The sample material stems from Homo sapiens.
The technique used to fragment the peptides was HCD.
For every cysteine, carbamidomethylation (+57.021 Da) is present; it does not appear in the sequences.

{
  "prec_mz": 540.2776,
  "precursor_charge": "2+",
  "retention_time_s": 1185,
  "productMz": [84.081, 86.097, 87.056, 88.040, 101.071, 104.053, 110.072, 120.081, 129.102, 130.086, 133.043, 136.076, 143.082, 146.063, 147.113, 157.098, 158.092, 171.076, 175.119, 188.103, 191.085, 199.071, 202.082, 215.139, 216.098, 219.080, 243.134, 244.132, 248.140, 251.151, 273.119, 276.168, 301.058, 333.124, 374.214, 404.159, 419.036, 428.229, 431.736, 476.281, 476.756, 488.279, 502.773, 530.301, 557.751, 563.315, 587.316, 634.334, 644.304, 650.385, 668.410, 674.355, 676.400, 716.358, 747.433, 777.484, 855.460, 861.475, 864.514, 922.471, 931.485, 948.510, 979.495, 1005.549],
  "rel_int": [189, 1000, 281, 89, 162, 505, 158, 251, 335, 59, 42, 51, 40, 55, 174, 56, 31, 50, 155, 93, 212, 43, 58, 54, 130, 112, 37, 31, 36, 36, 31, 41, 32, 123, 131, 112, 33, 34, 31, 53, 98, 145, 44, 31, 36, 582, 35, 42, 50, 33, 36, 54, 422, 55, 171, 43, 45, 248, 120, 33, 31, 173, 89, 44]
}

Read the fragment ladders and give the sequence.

The neutral mass of the precursor (m/z 540.2776, 2+) is 1078.541 Da.

y ions read from the C-terminal end; the starting point is water plus a proton (19.018):
y1 175.119: +156.101 = R
y2 276.168: +101.049 = T
y4 476.281: +200.113 = maybe L/I + S, or T + V; order not shown
y5 563.315: +87.034 = S
y6 676.400: +113.085 = L/I
y7 747.433: +71.033 = A
y8 861.475: +114.042 = N
y9 948.510: +87.035 = S
MH+ - last y ion: 131.04 = M

From a start of one proton (1.007), the b ions read from the N-terminal end:
b2 219.080: +218.073 = maybe A + M(+15.99), or M + S; order not shown
b3 333.124: +114.044 = N
b4 404.159: +71.035 = A

What the steps support is MSNALS(200.113 Da)TR; they leave the rest open. L stands for leucine or isoleucine, which have the same mass.

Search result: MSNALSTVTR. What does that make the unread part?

- TV: calculated 200.116, observed 200.113
The peptide's calculated mass is 1078.544 Da.

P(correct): 99%
Fragment ions: y1 (175.119) | y2 (276.168) | y4 (476.281) | y5 (563.315) | y6 (676.400) | y7 (747.433) | y7++ (374.214) | y8 (861.475) | y9 (948.510) | b2 (219.080) | b3 (333.124) | b4 (404.159) | y1-NH3 (158.092) | y9-NH3 (931.485) | a2 (191.085) | internal SN (202.082) | internal SNA (273.119) | L/I immonium (86.097) | N immonium (87.056) | M immonium (104.053)